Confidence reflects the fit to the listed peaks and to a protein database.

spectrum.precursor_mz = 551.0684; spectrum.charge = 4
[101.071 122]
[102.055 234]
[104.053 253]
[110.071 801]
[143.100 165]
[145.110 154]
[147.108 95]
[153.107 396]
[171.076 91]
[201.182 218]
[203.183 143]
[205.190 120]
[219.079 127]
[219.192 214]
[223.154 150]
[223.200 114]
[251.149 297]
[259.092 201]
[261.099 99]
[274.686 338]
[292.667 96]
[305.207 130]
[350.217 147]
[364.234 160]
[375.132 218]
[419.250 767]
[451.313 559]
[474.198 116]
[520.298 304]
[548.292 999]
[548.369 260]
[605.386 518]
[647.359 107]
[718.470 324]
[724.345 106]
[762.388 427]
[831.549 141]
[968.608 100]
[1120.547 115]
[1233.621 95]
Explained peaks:
* 451.313 = y1
* 548.369 = y2
* 274.686 = y2^2+
* 605.386 = y3
* 718.470 = y4
* 831.549 = y5
* 968.608 = y6
* 419.250 = b1
* 548.292 = b2
* 647.359 = b3
* 762.388 = b4
* 1120.547 = b7
* 1233.621 = b8
* 520.298 = a2
* 223.154 = internal-LH-CO
* 251.149 = internal-LH
* 350.217 = internal-VLH
* 375.132 = internal-DMQ
* 474.198 = internal-VDMQ
* 101.071 = immonium Q
* 102.055 = immonium E
* 104.053 = immonium M
* 110.071 = immonium H
* 305.207 = tag ion
Putative IDs:
1. (itraq8)-NEVDMQVLHLLGPK(itraq8) | 0.99
Modifications: an iTRAQ 8-plex tag on the N-terminus and an iTRAQ 8-plex tag on K14; Monoisotopic mass: 2200.2499 Da; Cleavages seen: 11 of 13; Residues whose order the peaks leave open: M5-V7

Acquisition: The digesting enzyme was trypsin. Recorded on Q Exactive.